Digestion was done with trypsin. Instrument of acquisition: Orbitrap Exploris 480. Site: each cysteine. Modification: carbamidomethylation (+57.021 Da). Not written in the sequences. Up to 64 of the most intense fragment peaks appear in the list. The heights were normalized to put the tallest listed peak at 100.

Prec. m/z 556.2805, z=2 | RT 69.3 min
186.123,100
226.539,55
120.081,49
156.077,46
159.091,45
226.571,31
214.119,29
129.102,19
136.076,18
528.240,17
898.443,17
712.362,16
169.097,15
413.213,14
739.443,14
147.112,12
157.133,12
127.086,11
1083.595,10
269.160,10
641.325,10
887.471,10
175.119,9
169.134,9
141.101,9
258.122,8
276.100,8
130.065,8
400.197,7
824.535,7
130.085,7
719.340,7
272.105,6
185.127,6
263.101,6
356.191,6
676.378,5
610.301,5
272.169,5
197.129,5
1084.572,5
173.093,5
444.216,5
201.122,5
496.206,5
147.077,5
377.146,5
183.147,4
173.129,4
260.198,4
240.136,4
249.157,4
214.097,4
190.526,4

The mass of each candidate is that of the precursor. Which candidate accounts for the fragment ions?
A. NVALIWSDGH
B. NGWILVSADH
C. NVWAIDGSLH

Answer: C
Ion types: b and y; matched: 3 for A, 3 for B and 10 for C.

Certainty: confident
Peak assignments:
| m/z | ion |
|---|---|
| 156.08 | y1+ +H |
| 269.16 | y2+ +L |
| 356.19 | y3+ +S |
| 413.21 | y4+ +G |
| 528.24 | y5+ +D |
| 641.33 | y6+ +I |
| 712.36 | y7+ +A |
| 898.44 | y8+ +W |
| 214.12 | b2+ +NV |
| 400.20 | b3+ +W |
| 186.12 | a2+ |
| 157.13 | int. AI-CO |
| 173.13 | int. SL-CO |
| 185.13 | int. AI |
| 201.12 | int. SL |
| 258.12 | int. WA |
| 159.09 | imm. W |